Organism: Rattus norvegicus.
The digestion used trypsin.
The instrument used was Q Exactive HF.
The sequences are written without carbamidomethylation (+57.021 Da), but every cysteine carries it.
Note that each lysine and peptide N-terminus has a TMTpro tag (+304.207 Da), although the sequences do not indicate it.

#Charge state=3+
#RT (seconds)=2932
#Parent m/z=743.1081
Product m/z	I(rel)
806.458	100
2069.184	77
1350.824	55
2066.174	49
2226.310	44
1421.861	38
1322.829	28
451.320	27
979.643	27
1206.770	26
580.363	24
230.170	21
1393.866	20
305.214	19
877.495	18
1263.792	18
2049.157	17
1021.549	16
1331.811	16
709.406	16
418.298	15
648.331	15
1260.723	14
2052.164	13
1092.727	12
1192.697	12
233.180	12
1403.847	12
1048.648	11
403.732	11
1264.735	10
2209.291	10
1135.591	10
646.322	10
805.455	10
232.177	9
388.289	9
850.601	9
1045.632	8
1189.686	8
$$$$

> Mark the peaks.
451.32 [y1], 580.36 [y2], 709.41 [y3], 806.46 [y4], 403.73 [y4^2], 877.50 [y5], 1021.55 [y7], 1135.59 [y8], 418.30 [b1], 850.60 [b2], 979.64 [b3], 1092.73 [b4], 1206.77 [b5], 1263.79 [b6], 1350.82 [b7], 1421.86 [b8], 1403.85 [b8-18], 1322.83 [a7], 1393.87 [a8], 305.21 [whole tag]

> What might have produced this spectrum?
LKELNGSAPEEK
Confidence: secure
Lower-ranked matches: n/a

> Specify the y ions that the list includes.
y1, y2, y3, y4, y5, y7 and y8.

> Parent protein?
Phospholipase A-2-activating protein (Plaa, P54319), residues 555 to 566.